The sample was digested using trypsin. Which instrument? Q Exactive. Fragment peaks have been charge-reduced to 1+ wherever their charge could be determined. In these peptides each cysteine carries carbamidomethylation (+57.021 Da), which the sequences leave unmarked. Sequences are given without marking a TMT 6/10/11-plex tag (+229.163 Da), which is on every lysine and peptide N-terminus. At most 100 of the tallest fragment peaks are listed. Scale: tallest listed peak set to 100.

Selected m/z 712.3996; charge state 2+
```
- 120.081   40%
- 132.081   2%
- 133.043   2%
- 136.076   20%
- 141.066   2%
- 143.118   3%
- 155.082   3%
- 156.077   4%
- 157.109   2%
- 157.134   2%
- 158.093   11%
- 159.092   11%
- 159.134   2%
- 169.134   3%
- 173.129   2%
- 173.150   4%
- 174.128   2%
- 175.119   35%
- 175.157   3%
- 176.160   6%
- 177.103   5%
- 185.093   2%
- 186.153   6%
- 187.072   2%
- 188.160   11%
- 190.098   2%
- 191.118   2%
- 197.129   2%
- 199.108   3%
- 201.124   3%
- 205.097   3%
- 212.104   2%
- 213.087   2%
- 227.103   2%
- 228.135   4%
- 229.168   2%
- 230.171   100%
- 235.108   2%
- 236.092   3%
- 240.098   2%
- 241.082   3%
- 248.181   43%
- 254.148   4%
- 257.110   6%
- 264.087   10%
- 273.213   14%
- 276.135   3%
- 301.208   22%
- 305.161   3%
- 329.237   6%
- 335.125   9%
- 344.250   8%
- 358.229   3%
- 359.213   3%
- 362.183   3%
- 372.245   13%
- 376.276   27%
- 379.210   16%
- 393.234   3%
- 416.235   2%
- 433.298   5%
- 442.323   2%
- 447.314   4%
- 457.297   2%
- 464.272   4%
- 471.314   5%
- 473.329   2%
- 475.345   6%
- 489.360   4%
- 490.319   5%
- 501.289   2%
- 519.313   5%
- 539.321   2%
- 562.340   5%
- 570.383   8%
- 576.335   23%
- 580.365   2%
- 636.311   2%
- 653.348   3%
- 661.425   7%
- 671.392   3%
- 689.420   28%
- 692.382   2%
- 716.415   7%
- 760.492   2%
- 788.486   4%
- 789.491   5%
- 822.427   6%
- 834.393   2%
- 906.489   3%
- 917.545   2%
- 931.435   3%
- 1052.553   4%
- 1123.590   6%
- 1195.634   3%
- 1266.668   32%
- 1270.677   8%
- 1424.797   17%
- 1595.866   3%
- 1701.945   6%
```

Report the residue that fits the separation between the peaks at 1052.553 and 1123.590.
With a residue mass of 71.037, alanine (A) matches the gap of 71.037.

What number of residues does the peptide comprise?
11 residues long.

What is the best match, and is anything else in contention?
AAFGLVQEGFR [near certain, 99%]

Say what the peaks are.
- 175.119: y1
- 379.210: y3
- 636.311: y5
- 1052.553: y9
- 1123.590: y10
- 301.208: b1
- 372.245: b2
- 519.313: b3
- 576.335: b4
- 689.420: b5
- 788.486: b6
- 157.109: y1-H2O
- 158.093: y1-NH3
- 305.161: y2-NH3
- 362.183: y3-NH3
- 273.213: a1
- 344.250: a2
- 661.425: a5
- 760.492: a6
- 276.135: int(AFG)
- 120.081: Imm-F
- 230.171: tag ion

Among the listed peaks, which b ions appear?
b1, b2, b3, b4, b5 and b6.

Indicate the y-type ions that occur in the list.
y1, y3, y5, y9 and y10.

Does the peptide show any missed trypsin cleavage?
The peptide contains none.